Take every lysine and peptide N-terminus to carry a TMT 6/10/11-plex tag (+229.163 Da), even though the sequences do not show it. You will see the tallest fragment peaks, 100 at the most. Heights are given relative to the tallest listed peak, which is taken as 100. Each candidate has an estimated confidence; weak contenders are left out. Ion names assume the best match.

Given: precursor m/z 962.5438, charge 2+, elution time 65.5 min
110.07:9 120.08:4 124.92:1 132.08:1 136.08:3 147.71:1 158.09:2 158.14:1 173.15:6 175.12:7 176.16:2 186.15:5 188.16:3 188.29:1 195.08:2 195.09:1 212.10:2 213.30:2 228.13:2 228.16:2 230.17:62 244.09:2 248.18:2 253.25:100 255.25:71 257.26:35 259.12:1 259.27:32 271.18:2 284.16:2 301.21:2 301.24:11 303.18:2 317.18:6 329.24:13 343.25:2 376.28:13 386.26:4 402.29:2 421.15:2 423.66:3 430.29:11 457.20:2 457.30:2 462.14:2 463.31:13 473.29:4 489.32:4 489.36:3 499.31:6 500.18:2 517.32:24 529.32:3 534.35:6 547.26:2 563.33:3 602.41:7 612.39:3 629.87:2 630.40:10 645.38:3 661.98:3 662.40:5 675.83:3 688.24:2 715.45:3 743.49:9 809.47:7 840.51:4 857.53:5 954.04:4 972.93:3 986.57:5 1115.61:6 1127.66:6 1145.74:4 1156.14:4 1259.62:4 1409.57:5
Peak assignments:
376.28	y1
463.31	y2
534.35	y3
662.40	y4
809.47	y5
329.24	b1
430.29	b2
517.32	b3
630.40	b4
743.49	b5
857.53	b6
986.57	b7
1115.61	b8
645.38	y4-NH3
499.31	b3-H2O
612.39	b4-H2O
840.51	b6-NH3
301.24	a1
402.29	a2
489.32	a3
602.41	a4
954.04	prec-NH3^2
120.08	imm F
230.17	cleaved tag
Leading candidate: VTSILNEEFQASK
Conf.: 99%
Mods: only the fixed ones | Formula: C80[13C]8H144N18[15N]2O27 | Monoisotopic mass: 1923.0719 Da | Error: +0.6 ppm | Backbone bonds with an ion: 12 of 12 | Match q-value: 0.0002 | Organism: Pisum sativum | Measured neutral mass: 1923.073 Da | Order taken from the database: none

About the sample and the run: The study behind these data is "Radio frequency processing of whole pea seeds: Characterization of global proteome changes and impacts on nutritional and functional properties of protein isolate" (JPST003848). Sample species: Lathyrus oleraceus subsp. oleraceus. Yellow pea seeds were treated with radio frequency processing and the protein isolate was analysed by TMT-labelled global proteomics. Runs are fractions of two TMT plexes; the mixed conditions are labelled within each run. The sample: material: seed protein isolate. The digesting enzyme was trypsin. The instrument was Q Exactive.